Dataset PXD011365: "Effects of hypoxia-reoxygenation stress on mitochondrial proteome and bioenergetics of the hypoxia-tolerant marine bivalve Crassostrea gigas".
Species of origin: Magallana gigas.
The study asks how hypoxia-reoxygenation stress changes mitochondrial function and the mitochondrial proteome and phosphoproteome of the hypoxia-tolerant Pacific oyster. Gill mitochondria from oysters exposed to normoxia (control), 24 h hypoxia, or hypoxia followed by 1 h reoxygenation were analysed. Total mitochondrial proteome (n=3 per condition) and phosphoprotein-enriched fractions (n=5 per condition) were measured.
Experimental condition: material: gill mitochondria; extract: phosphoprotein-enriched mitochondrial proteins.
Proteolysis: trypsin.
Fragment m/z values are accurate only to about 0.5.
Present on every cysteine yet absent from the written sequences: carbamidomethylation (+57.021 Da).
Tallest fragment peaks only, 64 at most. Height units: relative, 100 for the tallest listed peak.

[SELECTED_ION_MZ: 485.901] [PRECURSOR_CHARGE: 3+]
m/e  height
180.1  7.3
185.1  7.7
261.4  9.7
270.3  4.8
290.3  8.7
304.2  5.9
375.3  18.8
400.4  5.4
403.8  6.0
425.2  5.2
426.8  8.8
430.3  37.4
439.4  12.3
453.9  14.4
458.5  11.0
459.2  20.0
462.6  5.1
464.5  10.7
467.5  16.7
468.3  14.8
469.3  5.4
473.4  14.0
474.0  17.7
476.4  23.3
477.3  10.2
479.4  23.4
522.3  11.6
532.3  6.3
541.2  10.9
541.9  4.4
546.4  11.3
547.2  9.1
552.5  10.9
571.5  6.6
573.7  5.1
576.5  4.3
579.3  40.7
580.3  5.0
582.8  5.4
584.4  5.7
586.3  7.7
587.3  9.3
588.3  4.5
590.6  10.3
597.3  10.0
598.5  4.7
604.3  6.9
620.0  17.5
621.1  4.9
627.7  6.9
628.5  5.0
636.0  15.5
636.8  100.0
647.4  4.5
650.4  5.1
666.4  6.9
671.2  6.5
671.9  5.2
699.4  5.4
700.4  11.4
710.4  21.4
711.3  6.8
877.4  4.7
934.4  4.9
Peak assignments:
* 304.2 = y2 +ER
* 375.3 = y3 +A
* 522.3 = y4 +F
* 579.3 = y5 +G
* 290.3 = y5(2+)
* 650.4 = y6 +A
* 426.8 = y8(2+) +DS
* 582.8 = y11(2+) +ALQ
* 476.4 = b5
* 604.3 = b6 +Q
* 403.8 = b8(2+) +DS
* 877.4 = b9 +A
* 439.4 = b9(2+)
* 934.4 = b10 +G
* 541.2 = b11(2+) +F
* 586.3 = b6-H2O
* 587.3 = b6-NH3
* 430.3 = b9-H2O(2+)
* 477.3 = b5 M+1
* 580.3 = y5 M+1
* 588.3 = b6-NH3 M+1
Possible sequences:
* SGFALQDSAGFAER (very high, 99%)
Chemical formula: C63H94N18O22 | Calculated monoisotopic mass: 1454.6790 Da | Share of listed intensity explained: 33% | Backbone bonds with an ion: 8 of 13 | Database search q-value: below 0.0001 | Order not fixed by the main ion series: S1-F3, A4-L5, D7-S8, E13-R14